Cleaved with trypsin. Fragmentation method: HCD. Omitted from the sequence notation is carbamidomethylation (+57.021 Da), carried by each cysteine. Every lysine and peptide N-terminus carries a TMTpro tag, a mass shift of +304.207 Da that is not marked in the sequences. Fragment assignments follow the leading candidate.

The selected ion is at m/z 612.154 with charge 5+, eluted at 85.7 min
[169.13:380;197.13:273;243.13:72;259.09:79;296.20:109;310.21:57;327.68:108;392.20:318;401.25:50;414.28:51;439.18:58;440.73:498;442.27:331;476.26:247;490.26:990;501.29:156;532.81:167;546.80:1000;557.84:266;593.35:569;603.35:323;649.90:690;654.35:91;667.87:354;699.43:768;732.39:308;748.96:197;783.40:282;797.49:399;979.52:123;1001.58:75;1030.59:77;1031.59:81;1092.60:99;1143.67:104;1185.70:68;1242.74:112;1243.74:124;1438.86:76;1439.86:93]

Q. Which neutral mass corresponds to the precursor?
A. 3055.734 Da [(m/z − 1.00728) × 5].

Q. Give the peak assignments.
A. PV-CO internal = 169.13; PV internal = 197.13; LE internal = 243.13; EE internal = 259.09; PVV internal = 296.20; PVL internal = 310.21; b3 2+ = 327.68; b4 2+ = 392.20; y4 2+ = 401.25; a1 = 414.28; PDEP internal = 439.18; b5 2+ = 440.73; b1 = 442.27; b6 2+ = 490.26; y6 2+ = 501.29; b7 2+ = 546.80; y7 2+ = 557.84; y8 2+ = 593.35; b8 2+ = 603.35; y9 2+ = 649.90; b3 = 654.35; b9 2+ = 667.87; y10 2+ = 699.43; b10 2+ = 732.39; y11 2+ = 748.96; b4 = 783.40; y12 2+ = 797.49; b6 = 979.52; y6 = 1001.58; b7 = 1092.60; y8 = 1185.70

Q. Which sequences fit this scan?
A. {"HPDEPVLLEEPVVLALAEKHGR": "99%"}